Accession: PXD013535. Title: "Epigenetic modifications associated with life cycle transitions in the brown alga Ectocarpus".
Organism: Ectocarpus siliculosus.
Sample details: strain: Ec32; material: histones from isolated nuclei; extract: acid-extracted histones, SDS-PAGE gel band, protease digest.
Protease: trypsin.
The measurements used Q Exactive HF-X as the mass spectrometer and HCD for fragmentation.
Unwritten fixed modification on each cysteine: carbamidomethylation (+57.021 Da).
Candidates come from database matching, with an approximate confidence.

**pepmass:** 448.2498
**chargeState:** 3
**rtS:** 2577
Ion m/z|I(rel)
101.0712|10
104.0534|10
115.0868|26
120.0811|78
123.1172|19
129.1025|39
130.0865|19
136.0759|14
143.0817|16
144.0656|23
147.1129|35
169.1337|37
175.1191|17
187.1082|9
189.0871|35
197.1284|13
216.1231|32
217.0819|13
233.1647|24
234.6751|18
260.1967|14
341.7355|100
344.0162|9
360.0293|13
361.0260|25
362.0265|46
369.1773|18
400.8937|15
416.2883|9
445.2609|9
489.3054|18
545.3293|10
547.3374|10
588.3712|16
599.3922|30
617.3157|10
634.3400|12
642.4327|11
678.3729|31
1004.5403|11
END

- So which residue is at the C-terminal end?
  Lysine (K)

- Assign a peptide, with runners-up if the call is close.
  AAPVDGPFVDKVK
Confidence: 0.99

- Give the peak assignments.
  a2 115.09 | F immonium 120.08 | y1-18 129.10 | y1-17 130.09 | b2 143.08 | y1 147.11 | internal PVDG 369.18 | y11^3 400.89 | y8^2 445.26 | y4 489.31 | y5 588.37 | y9 1004.54